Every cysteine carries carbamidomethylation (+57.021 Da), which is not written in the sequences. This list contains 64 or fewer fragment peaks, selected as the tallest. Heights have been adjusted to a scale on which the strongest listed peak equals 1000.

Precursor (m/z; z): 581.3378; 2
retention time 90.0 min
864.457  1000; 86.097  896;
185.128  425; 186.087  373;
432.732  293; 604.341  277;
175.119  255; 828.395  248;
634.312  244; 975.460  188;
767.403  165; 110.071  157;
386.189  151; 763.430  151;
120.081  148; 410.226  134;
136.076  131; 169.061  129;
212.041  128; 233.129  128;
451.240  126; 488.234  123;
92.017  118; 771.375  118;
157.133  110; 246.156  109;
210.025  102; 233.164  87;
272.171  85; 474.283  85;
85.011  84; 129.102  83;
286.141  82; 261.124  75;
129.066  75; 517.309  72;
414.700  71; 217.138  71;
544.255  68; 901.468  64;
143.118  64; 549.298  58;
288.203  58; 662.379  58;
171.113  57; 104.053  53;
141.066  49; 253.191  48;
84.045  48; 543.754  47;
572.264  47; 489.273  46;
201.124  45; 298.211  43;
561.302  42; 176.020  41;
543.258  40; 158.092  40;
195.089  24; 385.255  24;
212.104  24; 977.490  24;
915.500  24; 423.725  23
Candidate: IAIPYSAASIR, probability 0.99
Mods: none; Bond coverage: 7 of 10; Protein match: Pyoverdine export ATP-binding/permease protein PvdT (pvdT, Q9I190); Protein positions: 468-478; Taxon: Pseudomonas aeruginosa; Precursor neutral mass: 1160.661 Da; Stretches of unproven order: I1-A2, A7-S9
Peak annotations: 175.119 = y1; 288.203 = y2; 517.309 = y5; 604.341 = y6; 767.403 = y7; 864.457 = y8; 432.732 = y8²⁺; 489.273 = y9²⁺; 185.128 = b2; 298.211 = b3; 158.092 = y1-NH3; 423.725 = y8-H2O²⁺; 157.133 = a2; 201.124 = int(SI); 233.129 = int(PY-CO); 261.124 = int(PY); 86.097 = Imm-L/I; 136.076 = Imm-Y
Likely also present: GQFGHCWIR (2+), giving 186.087 = b2; 474.283 = y3; 634.312 = y4; 771.375 = y5; 828.395 = y6; 975.460 = y7

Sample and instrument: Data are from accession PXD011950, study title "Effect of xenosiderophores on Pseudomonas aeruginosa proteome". Sample: Pseudomonas aeruginosa PAO1. The study asks how Pseudomonas aeruginosa changes its proteome when it senses siderophores made by other microbes (xenosiderophores). PAO1 was grown under iron starvation with or without different xenosiderophores, and cell lysates were analysed by shotgun proteomics in biological triplicates. The digest was prepared with trypsin. Measurements were performed with Q Exactive as the instrument.